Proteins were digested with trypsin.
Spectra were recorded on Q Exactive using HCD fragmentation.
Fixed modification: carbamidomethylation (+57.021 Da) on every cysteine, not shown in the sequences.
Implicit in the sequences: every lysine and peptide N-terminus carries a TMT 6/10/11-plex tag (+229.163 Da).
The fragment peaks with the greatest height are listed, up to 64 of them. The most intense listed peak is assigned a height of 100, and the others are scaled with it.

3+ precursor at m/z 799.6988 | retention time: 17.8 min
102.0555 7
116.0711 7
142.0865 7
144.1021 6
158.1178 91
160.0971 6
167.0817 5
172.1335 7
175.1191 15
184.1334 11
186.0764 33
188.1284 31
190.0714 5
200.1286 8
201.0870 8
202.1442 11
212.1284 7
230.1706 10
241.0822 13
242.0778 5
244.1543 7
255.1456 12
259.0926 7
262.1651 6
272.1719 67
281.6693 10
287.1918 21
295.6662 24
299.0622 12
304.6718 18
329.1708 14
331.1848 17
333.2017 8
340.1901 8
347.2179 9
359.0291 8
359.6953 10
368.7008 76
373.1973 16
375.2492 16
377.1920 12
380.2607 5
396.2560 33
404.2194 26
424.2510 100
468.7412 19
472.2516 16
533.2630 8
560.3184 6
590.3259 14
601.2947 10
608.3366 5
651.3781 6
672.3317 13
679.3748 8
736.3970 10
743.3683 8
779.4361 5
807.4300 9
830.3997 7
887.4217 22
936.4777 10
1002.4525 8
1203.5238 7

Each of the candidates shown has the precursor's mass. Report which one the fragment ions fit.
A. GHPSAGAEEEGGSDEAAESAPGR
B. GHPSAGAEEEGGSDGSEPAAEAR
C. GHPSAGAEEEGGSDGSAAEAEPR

C, peptide GHPSAGAEEEGGSDGSAAEAEPR. Counting the matched b and y ions gives 17 for A, 19 for B and 23 for C.

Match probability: 0.99
Explained peaks: 175.12 y1, 272.17 y2, 472.25 y4, 601.29 y5, 672.33 y6, 743.37 y7, 830.40 y8, 887.42 y9, 1002.45 y10, 1203.52 y13, 287.19 b1, 424.25 b2, 608.34 b4, 304.67 b4^2, 679.37 b5, 340.19 b5^2, 736.40 b6, 368.70 b6^2, 807.43 b7, 404.22 b7^2, 936.48 b8, 468.74 b8^2, 533.26 b9^2, 255.15 y2-NH3, 590.33 b4-H2O, 295.67 b4-H2O^2, 331.18 b5-H2O^2, 359.70 b6-H2O^2, 396.26 a2, 651.38 a5, 779.44 a7, 201.09 int(AE), 241.08 int(EE-H2O), 259.09 int(EE), 102.06 imm. E, 230.17 intact tag